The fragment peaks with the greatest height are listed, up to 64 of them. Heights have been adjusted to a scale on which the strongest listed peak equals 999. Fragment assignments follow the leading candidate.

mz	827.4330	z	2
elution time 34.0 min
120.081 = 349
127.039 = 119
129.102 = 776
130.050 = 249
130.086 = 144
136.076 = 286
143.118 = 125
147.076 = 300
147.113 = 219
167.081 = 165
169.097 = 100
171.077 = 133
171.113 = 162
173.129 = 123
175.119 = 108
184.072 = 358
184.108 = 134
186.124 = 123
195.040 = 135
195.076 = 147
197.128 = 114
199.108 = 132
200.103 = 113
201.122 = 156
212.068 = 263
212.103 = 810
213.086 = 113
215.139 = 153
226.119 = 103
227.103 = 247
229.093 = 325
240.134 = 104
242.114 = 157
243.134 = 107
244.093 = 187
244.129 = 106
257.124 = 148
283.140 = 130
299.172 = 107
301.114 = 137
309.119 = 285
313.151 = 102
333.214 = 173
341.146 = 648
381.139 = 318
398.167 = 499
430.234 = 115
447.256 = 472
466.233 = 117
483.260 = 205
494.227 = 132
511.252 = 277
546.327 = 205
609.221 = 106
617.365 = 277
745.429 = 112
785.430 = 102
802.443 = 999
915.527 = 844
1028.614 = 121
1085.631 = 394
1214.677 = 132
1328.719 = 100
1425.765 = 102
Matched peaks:
y1-18: 129.102
y1-17: 130.086
y1: 147.113
b2-17: 212.068
b2: 229.093
internal GQA: 257.124
internal IGQ: 299.172
internal NEG: 301.114
b3-17: 309.119
y3: 333.214
internal PNE: 341.146
internal PNEG: 398.167
y4-17: 430.234
y4: 447.256
internal PNEGI: 511.252
y5: 546.327
b6-17: 609.221
y6: 617.365
y7: 745.429
y8: 802.443
y9: 915.527
y10: 1028.614
y11: 1085.631
y12: 1214.677
y13: 1328.719
y14: 1425.765
Top candidate: NNPNEGIIGQAVNSVK
Confidence: 0.99
Formula: C69H116N22O25
Theoretical neutral mass: 1652.8482 Da
Matched intensity: 54%
Bonds covered: 13 of 15
From protein: Uncharacterized protein (AA0117_g5113, A0A4Q4NIN8)
Position in protein: 7-22
Neutral mass: 1652.851 Da
Specificity: one end was not made by the enzyme

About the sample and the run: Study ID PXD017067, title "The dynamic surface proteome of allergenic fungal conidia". Recorded for this sample: organism: Alternaria alternata; material: resting conidia. Protease used: trypsin. These spectra were measured on Q Exactive.